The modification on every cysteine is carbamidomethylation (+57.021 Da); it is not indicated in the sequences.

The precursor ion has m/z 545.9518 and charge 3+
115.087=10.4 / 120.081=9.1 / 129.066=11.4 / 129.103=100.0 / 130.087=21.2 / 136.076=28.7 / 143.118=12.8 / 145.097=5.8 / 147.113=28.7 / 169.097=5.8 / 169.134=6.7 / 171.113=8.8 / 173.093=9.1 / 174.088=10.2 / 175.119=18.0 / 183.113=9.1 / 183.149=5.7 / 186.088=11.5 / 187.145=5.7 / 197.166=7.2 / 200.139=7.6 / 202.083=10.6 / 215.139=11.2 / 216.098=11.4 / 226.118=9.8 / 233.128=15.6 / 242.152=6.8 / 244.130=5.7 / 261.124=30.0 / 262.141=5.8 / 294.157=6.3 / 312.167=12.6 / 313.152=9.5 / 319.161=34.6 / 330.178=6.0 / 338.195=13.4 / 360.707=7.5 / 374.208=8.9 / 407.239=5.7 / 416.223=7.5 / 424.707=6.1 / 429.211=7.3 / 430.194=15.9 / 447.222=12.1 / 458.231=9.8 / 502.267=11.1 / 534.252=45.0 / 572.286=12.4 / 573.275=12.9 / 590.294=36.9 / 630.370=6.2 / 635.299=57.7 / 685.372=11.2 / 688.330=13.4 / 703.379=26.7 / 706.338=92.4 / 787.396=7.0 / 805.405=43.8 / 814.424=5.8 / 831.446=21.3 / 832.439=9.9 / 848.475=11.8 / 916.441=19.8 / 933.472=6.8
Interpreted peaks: 147.113 [y1], 262.141 [y2], 319.161 [y3], 447.222 [y4], 534.252 [y5], 635.299 [y6], 706.338 [y7], 805.405 [y8], 933.472 [y9], 202.083 [b2], 330.178 [b3], 590.294 [b5], 703.379 [b6], 831.446 [b7], 416.223 [b7^2], 129.103 [y1-18], 130.087 [y1-17], 244.130 [y2-18], 429.211 [y4-18], 430.194 [y4-17], 688.330 [y7-18], 787.396 [y8-18], 916.441 [y9-17], 458.231 [y9-18^2], 312.167 [b3-18], 313.152 [b3-17], 572.286 [b5-18], 685.372 [b6-18], 174.088 [a2], 143.118 [int VA-28], 145.097 [int AT-28], 171.113 [int VA], 173.093 [int AT], 186.088 [int QG], 216.098 [int SQ], 233.128 [int PY-28], 242.152 [int IQ], 261.124 [int PY], 374.208 [int PYI], 502.267 [int PYIQ], 136.076 [imm Y]
Top hit: NSKPYIQVATSQGDK
ID confidence: confident
Elemental formula: C70H114N20O25
Calculated mass: 1634.8264 Da
Precursor error: +4.4 ppm
Intensity explained: 81%
Cleavages seen: 12 of 14
Protein match: ER protein gp78 (gp78, G8XSQ4)
Residues: 126-140
Order not shown by the fragments: N1-S2, P4-Y5

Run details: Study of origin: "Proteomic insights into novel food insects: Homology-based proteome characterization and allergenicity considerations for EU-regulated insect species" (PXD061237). Experimental condition: material: dried whole insect powder. Protein digestion was performed with trypsin. Tandem mass spectra were obtained on Q Exactive HF.